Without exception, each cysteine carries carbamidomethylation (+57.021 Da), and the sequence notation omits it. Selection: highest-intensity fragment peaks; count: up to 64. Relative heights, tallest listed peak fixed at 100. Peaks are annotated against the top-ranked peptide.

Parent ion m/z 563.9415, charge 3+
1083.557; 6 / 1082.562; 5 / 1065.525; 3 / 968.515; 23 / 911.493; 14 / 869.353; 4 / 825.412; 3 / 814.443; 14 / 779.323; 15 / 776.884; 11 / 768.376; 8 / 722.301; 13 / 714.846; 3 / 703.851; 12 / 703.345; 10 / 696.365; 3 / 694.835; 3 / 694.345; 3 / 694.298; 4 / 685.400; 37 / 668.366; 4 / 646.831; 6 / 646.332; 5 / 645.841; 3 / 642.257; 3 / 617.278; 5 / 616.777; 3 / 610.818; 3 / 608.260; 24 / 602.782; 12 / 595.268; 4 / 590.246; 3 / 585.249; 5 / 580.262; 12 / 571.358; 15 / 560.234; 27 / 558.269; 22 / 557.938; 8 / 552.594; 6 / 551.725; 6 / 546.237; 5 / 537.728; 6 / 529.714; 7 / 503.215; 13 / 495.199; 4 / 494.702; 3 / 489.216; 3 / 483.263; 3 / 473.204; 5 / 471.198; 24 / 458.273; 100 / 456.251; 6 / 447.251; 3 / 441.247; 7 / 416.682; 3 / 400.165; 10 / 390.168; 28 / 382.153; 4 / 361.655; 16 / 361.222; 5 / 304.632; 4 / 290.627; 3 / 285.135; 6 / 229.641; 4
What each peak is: y(4) 458.273; y(6) 685.400; b(7)²⁺ 390.168; b(10)²⁺ 560.234; b(5) 608.260; b(4) 471.198; y(9) 968.515; precursor-NH3³⁺ 558.269; b(6)²⁺ 361.655; b(7) 779.323; y(5) 571.358; y(7) 814.443; y(8) 911.493; b(9)²⁺ 503.215; b(6) 722.301; a(5) 580.262; y(13)²⁺ 13C 703.851; y(14)²⁺ 776.884; b(3) 400.165; y(13)²⁺ 703.345; y(14)-NH3²⁺ 768.376; precursor-H2O³⁺ 557.938; y(4)-NH3 441.247; y(10) 13C 1083.557; y(8)²⁺ 456.251; b(10)-NH3²⁺ 551.725; b(2) 285.135; y(3) 361.222; y(10) 1082.562; b(5)²⁺ 304.632; y(4)²⁺ 229.641; b(3)-H2O 382.153; y(6)-NH3 668.366; y(10)-NH3 1065.525; b(13)²⁺ 714.846; y(13)-H2O²⁺ 694.345; b(5)-H2O 590.246; b(9)-NH3²⁺ 494.702; y(8)-H2O²⁺ 447.251; y(13)-NH3²⁺ 694.835; b(11)²⁺ 616.777; y(12)²⁺ 645.841
Candidates: {"HFDAHNGPENIPVSR": 0.99}
Mods: none; Molecular formula: C73H108N24O23; Calculated mass: 1688.8019 Da; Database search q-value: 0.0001

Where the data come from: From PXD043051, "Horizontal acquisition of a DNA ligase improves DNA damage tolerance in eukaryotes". Derived from Adineta vaga. Conditions of this sample: material: whole animal soluble protein extract. Protease for the digest: trypsin. Mass spectrometer: timsTOF Pro.